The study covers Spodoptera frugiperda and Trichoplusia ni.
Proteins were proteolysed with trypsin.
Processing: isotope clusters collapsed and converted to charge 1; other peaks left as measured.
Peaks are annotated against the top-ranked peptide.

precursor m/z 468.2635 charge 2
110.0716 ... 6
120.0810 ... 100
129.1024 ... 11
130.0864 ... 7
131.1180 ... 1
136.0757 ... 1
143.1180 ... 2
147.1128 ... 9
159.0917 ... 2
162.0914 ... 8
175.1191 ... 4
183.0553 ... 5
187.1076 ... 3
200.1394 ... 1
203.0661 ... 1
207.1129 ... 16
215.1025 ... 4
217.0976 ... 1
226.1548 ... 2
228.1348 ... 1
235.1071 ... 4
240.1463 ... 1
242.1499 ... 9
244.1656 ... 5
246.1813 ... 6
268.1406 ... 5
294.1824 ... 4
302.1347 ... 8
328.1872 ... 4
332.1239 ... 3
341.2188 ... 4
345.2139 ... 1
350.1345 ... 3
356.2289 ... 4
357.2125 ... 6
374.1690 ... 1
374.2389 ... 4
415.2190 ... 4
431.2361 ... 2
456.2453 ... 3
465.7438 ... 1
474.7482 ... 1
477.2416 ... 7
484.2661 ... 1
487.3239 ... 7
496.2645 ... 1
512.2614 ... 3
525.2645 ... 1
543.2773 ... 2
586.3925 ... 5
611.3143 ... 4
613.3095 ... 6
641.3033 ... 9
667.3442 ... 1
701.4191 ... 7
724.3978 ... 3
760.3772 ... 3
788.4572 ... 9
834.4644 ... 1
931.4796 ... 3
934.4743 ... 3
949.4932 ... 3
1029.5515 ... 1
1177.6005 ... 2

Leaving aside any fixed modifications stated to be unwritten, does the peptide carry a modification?
The answer is no.

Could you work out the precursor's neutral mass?
The m/z less the proton mass (1.00728), all multiplied by 2, is 934.512 Da.

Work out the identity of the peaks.
147.1128 (y(1)), 246.1813 (y(2)), 374.2389 (y(3)), 487.3239 (y(4)), 244.1656 (y(4)^2+), 586.3925 (y(5)), 701.4191 (y(6)), 788.4572 (y(7)), 235.1071 (b(2)), 350.1345 (b(3)), 129.1024 (y(1)-H2O), 130.0864 (y(1)-NH3), 356.2289 (y(3)-H2O), 357.2125 (y(3)-NH3), 217.0976 (b(2)-H2O), 332.1239 (b(3)-H2O), 207.1129 (a(2)), 187.1076 (int DV-CO), 200.1394 (int QV-CO), 203.0661 (int SD), 215.1025 (int DV), 228.1348 (int QV), 242.1499 (int LQ), 302.1347 (int SDV), 328.1872 (int DVL), 341.2188 (int VLQ), 415.2190 (int SDVL), 456.2453 (int DVLQ), 120.0810 (immonium F)

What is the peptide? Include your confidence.
FSDVLQVK
Confidence: 99%